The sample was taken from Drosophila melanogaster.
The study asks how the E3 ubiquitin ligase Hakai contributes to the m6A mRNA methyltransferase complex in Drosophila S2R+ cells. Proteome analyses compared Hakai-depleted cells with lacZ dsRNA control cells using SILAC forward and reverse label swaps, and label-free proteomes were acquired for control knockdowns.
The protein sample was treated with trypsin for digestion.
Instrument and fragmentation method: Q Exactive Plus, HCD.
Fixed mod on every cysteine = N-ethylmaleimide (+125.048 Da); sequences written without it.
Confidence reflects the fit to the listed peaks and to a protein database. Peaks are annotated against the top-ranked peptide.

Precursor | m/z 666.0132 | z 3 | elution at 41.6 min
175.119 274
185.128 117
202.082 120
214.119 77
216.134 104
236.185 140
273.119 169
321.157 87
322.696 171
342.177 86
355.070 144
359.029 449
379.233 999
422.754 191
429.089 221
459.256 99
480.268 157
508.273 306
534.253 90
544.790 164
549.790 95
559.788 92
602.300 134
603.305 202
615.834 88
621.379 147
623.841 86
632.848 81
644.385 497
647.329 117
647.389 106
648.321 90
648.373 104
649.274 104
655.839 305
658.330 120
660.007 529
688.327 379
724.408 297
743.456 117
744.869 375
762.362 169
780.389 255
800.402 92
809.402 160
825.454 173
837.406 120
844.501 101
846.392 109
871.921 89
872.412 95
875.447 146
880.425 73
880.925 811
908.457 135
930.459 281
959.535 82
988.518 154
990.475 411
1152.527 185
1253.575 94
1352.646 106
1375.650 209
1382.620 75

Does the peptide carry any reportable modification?
Yes, it is modified: a heavy SILAC label on K1, a heavy SILAC label on K14 and a heavy SILAC label on R18.

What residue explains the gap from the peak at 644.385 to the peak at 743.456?
Between the peaks lies a gap of 99.071, matching valine (V), for which the residue mass is 99.068.

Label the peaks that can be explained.
185.128 y1, 202.082 int SN, 236.185 b2, 273.119 int SNA, 322.696 y5++, 379.233 y3, 422.754 y7++, 480.268 y8++, 508.273 y4, 544.790 y9++, 602.300 y10++, 621.379 b6, 644.385 y5, 660.007 precursor-H2O+++, 688.327 y12++, 743.456 y6, 780.389 y14++, 800.402 b15-H2O++, 809.402 b15++, 837.406 y15++, 844.501 y7, 871.921 y16-H2O++, 872.412 y16-NH3++, 880.925 y16++, 908.457 b9, 930.459 y17++, 959.535 y8, 1152.527 b11, 1253.575 b12, 1352.646 b13, 1375.650 y12

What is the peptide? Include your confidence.
K(+8.01)VSNALGDDEDTVK(+8.01)EPPR(+10.01), probability 99%

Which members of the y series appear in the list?
y1, y3, y4, y5, y6, y7, y8, y9, y10, y12, y14, y15, y16 and y17.